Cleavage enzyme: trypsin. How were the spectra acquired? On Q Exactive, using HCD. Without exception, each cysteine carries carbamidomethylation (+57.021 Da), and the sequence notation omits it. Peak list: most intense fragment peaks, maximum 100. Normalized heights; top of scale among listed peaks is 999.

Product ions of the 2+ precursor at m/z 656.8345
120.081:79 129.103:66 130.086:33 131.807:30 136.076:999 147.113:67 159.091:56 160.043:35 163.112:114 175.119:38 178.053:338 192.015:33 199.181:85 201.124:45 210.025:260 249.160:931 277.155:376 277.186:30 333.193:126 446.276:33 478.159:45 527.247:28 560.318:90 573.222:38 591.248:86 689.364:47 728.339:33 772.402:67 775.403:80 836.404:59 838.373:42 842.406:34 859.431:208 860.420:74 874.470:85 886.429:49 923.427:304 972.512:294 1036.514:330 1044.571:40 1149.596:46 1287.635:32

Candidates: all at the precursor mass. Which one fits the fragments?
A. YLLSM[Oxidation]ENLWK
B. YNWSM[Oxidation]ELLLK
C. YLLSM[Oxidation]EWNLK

Option A. Totals of matched b and y ions: 10 for A, 2 for B and 8 for C.

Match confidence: 0.99
Peaks accounted for: 129.103 [y1-H2O+], 130.086 [y1-NH3+], 136.076 [imm. Y], 147.113 [y1+], 159.091 [imm. W], 201.124 [internal-LS], 249.160 [a2+], 277.155 [b2+], 333.193 [y2+], 446.276 [y3+], 478.159 [internal-SM[Oxidation]EN], 560.318 [y4+], 689.364 [y5+], 772.402 [y6-CH4SO+], 836.404 [y6+], 859.431 [y7-CH4SO+], 923.427 [y7+], 972.512 [y8-CH4SO+], 1036.514 [y8+], 1149.596 [y9+]